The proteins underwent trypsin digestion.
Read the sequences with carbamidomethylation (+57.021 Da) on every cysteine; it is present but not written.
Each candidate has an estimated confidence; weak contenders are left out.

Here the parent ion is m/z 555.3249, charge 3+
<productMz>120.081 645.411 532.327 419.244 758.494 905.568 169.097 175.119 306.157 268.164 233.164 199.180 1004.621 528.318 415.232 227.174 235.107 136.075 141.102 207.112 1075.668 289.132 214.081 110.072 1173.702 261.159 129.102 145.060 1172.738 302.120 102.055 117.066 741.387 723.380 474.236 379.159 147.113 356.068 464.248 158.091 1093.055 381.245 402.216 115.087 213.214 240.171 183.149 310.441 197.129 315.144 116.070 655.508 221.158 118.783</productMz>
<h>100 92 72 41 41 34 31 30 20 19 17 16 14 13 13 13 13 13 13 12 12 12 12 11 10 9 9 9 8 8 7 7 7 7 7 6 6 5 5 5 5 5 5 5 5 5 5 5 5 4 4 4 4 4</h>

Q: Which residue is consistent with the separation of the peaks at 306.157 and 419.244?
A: gap=113.087; residue=leucine or isoleucine (L/I); residue mass=113.084

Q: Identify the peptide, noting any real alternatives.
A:
* GSSFLPAVFILILMR | 0.99

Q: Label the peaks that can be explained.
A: 175.12: y1, 306.16: y2, 419.24: y3, 532.33: y4, 645.41: y5, 758.49: y6, 905.57: y7, 1004.62: y8, 1075.67: y9, 1172.74: y10, 145.06: b2, 379.16: b4, 158.09: y1-NH3, 289.13: y2-NH3, 402.22: y3-NH3, 214.08: b3-H2O, 474.24: b5-H2O, 741.39: b8-H2O, 117.07: a2, 141.10: PA-CO internal, 169.10: PA internal, 199.18: IL-CO internal, 207.11: SF-CO internal, 227.17: IL internal, 233.16: FL-CO internal, 235.11: SF internal, 261.16: FL internal, 268.16: PAV internal, 415.23: PAVF internal, 528.32: PAVFI internal, 120.08: immonium F

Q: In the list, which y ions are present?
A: y1, y2, y3, y4, y5, y6, y7, y8, y9 and y10.